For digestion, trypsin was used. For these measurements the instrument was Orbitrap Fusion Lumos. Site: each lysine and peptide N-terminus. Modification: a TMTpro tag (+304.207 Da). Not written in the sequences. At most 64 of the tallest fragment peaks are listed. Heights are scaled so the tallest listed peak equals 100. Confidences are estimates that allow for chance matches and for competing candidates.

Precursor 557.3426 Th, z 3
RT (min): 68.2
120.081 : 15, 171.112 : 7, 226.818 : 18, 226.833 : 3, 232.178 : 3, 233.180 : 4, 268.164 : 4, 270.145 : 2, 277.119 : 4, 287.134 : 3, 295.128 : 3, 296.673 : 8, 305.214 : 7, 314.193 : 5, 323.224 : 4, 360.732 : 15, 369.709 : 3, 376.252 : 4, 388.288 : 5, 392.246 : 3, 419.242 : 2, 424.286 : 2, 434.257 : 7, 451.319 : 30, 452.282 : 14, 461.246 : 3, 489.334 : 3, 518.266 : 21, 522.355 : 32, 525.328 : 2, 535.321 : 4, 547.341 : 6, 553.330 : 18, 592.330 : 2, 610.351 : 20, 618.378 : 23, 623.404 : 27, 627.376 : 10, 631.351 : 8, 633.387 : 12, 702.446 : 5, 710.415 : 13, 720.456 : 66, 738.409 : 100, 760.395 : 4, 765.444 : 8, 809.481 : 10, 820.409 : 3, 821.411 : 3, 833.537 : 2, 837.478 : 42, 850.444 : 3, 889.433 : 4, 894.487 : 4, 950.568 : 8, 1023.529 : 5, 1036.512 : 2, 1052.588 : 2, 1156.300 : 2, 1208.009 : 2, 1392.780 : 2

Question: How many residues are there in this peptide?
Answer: Length: 10 residues.

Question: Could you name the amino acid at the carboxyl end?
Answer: Lysine (K).

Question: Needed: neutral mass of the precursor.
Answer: 1669.006 Da, found by subtracting 1.00728 from the m/z and multiplying the difference by 3.

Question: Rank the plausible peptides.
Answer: {"FTGQVLPTAK": 0.99}

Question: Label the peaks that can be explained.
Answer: F immonium = 120.081; internal-PTA = 270.145; internal-TGQ = 287.134; cleaved tag = 305.214; y4(2+) = 360.732; a1 = 424.286; y1 = 451.319; b1 = 452.282; y2 = 522.355; b2-H2O = 535.321; b2 = 553.330; b3 = 610.351; y3 = 623.404; y4-H2O = 702.446; a4 = 710.415; y4 = 720.456; b4 = 738.409; a5 = 809.481; y5 = 833.537; b5 = 837.478; b6 = 950.568